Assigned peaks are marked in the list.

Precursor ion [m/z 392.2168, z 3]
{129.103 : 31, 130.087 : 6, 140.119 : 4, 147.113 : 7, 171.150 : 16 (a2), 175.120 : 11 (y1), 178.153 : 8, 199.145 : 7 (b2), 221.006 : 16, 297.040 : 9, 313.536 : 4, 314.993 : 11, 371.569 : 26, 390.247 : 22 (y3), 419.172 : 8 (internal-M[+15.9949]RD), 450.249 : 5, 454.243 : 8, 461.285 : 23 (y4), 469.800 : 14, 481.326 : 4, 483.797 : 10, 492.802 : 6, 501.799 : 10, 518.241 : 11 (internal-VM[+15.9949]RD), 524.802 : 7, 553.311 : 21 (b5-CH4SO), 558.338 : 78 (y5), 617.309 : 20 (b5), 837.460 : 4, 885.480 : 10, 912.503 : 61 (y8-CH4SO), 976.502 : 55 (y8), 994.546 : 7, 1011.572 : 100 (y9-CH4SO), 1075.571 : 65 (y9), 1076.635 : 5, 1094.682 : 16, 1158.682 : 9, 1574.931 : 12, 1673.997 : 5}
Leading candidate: VVM[+15.9949]RDPASKR
Match confidence: confident, 99%
Other possibilities: -
PTMs: oxidation on M3; Calculated monoisotopic mass: 1173.6288 Da; Mass error: -0.2 ppm; Share of listed intensity explained: 66%; Backbone bonds with an ion: 6 of 9; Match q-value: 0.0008; From protein: Heterogeneous nuclear ribonucleoproteins A2/B1 (HNRNPA2B1, P22626); Observed mass: 1173.629 Da; Order not shown by the fragments: M3-D5, S8-K9

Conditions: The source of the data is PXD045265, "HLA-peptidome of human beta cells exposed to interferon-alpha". Biological source: Homo sapiens. Immunopeptidomics of the human ECN90 beta-cell line, resting or exposed to interferon-alpha, to see how the cytokine changes the HLA class I peptide repertoire. Only interferon-alpha-treated runs are present in this subset, with biological replicates split into odd and even HPLC fractions. Sample conditions: strain: ECN90 beta-cell line; material: pancreatic beta cells; treatment: interferon-alpha; fraction: even HPLC fractions pool. These are peptides measured without any protease digest. Data acquired on Q Exactive HF.